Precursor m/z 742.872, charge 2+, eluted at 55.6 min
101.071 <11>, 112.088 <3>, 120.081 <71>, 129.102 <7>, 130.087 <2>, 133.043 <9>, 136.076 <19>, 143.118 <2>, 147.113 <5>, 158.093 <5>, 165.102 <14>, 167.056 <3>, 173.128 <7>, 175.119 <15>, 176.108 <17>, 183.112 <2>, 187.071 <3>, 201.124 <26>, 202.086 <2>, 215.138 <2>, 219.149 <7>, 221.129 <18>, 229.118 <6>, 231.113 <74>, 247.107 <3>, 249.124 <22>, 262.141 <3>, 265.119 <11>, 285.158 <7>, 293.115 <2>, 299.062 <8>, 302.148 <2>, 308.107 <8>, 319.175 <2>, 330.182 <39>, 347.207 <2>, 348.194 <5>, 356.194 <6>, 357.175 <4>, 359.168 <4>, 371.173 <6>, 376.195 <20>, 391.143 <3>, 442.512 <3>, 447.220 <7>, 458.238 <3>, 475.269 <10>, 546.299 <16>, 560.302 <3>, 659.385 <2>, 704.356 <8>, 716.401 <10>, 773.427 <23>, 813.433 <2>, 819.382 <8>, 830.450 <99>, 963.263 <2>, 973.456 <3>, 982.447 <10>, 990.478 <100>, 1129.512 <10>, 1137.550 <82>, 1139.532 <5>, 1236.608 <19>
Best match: FTVFC[+57.0215]GGGLAVGGSR (prob. 99%)
Modified residues: carbamidomethylation on C5
Molecular formula: C65H101N19O19S
Share of listed intensity explained: 77%
Cleavages seen: 12 of 14
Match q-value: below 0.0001
Measured neutral mass: 1483.729 Da
Order not shown by the fragments: F1-T2, G13-S14
Peak assignments:
  112.088 immonium R-NH3
  120.081 immonium F
  133.043 immonium C(cam)
  158.093 y1-NH3
  173.128 internal-TV-CO
  175.119 y1
  183.112 internal-TV-H2O
  201.124 internal-TV
  221.129 a2
  231.113 b2-H2O
  249.124 b2
  285.158 internal-GGGL
  302.148 y3-NH3
  308.107 internal-FC[+57.0215]
  319.175 y3
  330.182 b3-H2O
  348.194 b3
  359.168 y4-NH3
  376.195 y4
  458.238 y5-NH3
  475.269 y5
  546.299 y6
  659.385 y7
  716.401 y8
  773.427 y9
  813.433 y10-NH3
  830.450 y10
  973.456 y11-NH3
  990.478 y11
  1137.550 y12
  1236.608 y13
Looks chimeric with: DIQFYDEVETAR, 2+, precursor 743.35. Ions: b2 229.118, y3 347.207, b3 357.175, y6 704.356, y7 819.382, y8 982.447, y9 1129.512

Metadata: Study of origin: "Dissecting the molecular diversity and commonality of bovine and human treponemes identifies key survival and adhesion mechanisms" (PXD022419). Experimental condition: material: cell pellet. The peptides come from proteins digested with trypsin. Data were collected on Q Exactive.